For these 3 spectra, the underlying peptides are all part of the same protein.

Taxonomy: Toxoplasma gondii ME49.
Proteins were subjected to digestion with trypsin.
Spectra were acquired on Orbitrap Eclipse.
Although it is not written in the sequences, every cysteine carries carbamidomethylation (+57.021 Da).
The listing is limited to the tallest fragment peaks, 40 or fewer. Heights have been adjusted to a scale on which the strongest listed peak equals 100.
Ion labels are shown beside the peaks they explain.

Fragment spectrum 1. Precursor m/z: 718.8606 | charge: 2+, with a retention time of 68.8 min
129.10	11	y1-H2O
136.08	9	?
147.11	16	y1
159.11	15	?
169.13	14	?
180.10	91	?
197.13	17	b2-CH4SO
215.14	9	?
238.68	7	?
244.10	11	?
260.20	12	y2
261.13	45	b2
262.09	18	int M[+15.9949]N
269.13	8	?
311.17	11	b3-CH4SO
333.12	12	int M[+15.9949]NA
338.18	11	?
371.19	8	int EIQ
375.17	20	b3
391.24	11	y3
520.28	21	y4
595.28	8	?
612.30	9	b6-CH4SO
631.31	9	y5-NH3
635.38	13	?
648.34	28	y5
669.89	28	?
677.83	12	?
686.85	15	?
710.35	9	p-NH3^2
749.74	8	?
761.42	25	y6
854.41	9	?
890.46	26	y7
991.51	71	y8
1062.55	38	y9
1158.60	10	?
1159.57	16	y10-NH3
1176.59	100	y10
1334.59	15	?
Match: LM[+15.9949]NATEIQEMLK
Reliability: very high

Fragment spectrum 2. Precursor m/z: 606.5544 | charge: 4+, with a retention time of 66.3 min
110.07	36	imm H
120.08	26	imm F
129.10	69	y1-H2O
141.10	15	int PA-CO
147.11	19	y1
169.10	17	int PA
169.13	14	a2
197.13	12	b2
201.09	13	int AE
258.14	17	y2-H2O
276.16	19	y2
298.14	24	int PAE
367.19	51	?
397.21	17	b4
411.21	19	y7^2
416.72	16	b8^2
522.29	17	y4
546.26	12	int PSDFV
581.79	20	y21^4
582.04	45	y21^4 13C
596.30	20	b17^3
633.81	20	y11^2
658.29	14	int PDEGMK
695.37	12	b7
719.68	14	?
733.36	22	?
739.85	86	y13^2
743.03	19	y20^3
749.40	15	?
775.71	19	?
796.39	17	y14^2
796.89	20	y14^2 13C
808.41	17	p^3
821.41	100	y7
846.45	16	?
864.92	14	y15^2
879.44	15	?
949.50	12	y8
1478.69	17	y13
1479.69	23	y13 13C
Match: VPAEVAQHLPDEGMKPSDFVEK
Reliability: very high

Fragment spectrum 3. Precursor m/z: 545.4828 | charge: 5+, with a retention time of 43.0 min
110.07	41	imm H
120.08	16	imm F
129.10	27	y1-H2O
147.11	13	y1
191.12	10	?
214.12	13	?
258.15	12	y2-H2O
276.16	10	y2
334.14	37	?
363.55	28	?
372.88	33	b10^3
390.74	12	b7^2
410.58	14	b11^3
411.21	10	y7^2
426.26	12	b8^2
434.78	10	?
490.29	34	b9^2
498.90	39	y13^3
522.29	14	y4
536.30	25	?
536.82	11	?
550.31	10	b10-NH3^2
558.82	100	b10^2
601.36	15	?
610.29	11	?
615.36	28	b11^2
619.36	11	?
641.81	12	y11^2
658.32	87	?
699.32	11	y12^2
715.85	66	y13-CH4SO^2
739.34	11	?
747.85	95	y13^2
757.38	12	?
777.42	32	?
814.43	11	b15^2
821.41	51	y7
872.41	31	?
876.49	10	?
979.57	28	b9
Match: KRVPAEVAQHLPDEGM[+15.9949]KPSDFVEK
Reliability: very high

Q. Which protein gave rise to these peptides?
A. Eukaryotic translation initiation factor 3 subunit C (TGME49_294620, S8GL66).

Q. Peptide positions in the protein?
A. KRVPAEVAQHLPDEGMKPSDFVEK (528-551), VPAEVAQHLPDEGMKPSDFVEK (530-551), LMNATEIQEMLK (763-774).

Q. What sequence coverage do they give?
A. That is 36 of 971 residues, so 4%.